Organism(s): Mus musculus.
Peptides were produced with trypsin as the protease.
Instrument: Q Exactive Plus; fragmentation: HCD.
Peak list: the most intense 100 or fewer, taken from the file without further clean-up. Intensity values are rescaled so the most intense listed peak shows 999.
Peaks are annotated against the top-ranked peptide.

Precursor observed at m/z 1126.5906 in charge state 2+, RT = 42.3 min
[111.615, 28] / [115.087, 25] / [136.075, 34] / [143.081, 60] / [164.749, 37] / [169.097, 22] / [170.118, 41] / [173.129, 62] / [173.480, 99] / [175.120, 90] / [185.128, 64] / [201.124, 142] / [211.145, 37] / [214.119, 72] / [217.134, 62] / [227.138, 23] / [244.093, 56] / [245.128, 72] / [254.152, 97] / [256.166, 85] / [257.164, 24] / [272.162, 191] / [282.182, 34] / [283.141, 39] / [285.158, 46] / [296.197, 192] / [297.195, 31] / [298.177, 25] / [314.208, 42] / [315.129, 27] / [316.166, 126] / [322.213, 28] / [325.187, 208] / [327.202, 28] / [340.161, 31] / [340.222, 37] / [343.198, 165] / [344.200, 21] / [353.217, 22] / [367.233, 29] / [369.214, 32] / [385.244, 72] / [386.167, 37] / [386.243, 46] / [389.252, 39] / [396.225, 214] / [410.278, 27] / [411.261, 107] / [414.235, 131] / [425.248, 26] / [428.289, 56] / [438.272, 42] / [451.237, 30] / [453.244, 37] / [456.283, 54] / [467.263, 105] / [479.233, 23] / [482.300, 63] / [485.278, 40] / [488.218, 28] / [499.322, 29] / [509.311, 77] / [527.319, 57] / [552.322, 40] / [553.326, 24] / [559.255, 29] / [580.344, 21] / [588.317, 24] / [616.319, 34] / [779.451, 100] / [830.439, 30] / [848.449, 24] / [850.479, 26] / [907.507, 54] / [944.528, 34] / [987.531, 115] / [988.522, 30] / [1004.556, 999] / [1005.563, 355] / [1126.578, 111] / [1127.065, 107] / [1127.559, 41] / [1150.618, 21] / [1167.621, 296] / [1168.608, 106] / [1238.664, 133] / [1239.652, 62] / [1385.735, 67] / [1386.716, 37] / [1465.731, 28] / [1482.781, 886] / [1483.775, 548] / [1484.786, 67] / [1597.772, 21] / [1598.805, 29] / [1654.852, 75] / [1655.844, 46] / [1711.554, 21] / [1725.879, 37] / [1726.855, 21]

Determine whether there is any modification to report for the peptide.
Yes. Mods: hydroxyisobutyrylation on K21.

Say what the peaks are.
y1 +R	175.120
y2 +K(+86.04)	389.252
y3 +Y	552.322
y6 +GGL	779.451
y7 +A	850.479
y8 +G	907.507
y9 +P	1004.556
y10 +Y	1167.621
y11 +A	1238.664
y12 +F	1385.735
y13 +P	1482.781
y14 +D	1597.772
y15 +G	1654.852
y16 +A	1725.879
b2 +LS	201.124
b3 +L	314.208
b4 +A	385.244
b5 +A	456.283
b6 +A	527.319
y9-17	987.531
y13-17	1465.731
b3-18	296.197
b4-18	367.233
b5-18	438.272
b6-18	509.311
b7-18	580.344
a2	173.129
a5	428.289
internal AA-28	115.087
internal AA	143.081
internal LA	185.128
internal AAA	214.119
internal PF-28	217.134
internal AGD	244.093
internal PF	245.128
internal SLA-18	254.152
internal LAA	256.166
internal SLA	272.162
internal PGAG	283.141
internal AAAA	285.158
internal AAGD	315.129
internal PFA	316.166
internal LAAA	327.202
internal PGAGG	340.161
internal SLAA	343.198
internal PGAGGL	453.244
internal PFAY	479.233
Y immonium	136.075
internal SLAA isotope	344.200
y3 isotope	553.326
y9 isotope	1005.563
y13 isotope	1483.775
y13 2nd isotope	1484.786
y15 isotope	1655.844

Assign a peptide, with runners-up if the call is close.
LSLAAAAGDPFAYPGAGGLYK(+86.04)R - 90%

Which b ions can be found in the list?
b2, b3, b4, b5 and b6.